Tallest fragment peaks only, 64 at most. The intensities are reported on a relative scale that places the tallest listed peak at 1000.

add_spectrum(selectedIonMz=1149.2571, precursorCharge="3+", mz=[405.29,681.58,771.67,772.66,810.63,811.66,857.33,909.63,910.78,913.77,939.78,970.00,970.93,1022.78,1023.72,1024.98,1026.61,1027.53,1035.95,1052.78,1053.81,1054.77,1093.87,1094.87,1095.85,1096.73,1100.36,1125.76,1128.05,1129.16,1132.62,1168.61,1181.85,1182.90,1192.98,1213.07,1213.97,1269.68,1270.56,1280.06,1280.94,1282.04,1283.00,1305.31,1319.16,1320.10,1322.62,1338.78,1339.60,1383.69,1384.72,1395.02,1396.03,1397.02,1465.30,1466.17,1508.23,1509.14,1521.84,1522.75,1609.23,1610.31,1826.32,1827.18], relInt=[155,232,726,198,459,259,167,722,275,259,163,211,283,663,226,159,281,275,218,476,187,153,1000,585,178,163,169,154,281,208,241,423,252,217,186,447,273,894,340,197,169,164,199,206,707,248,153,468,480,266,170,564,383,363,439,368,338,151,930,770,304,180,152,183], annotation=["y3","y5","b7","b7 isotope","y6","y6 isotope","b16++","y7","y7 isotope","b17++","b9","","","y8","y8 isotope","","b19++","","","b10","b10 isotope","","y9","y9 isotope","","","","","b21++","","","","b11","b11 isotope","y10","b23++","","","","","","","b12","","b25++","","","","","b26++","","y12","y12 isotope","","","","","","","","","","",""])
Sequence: INPLSM[Oxidation]VPALETEEDGLLIDSVAIVEYLEEK, high
Modifications: oxidation on M6 | Explained intensity: 49% | Bond coverage: 15 of 30 | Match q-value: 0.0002 | Protein: Glutathione transferase (SELMODRAFT_170109, D8RC22) | Position in protein: 45-75 | Organism: Selaginella moellendorffii | Neutral mass: 3444.749 Da | Order not fixed by the main ion series: I1-V7, P8-A9, E13-G16, D20-S21, Y27-L28, E29-K31

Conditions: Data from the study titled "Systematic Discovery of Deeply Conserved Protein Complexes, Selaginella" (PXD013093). Sample source (organism): Selaginella moellendorffii. Recorded for this sample: run type: fraction series; material: green tissue; extract: native protein extract, size exclusion chromatography; fraction: SEC fraction 23. The digest was prepared with trypsin. Which instrument? Orbitrap Fusion Lumos. Low-resolution MS/MS; allow 0.5 m/z on fragment masses.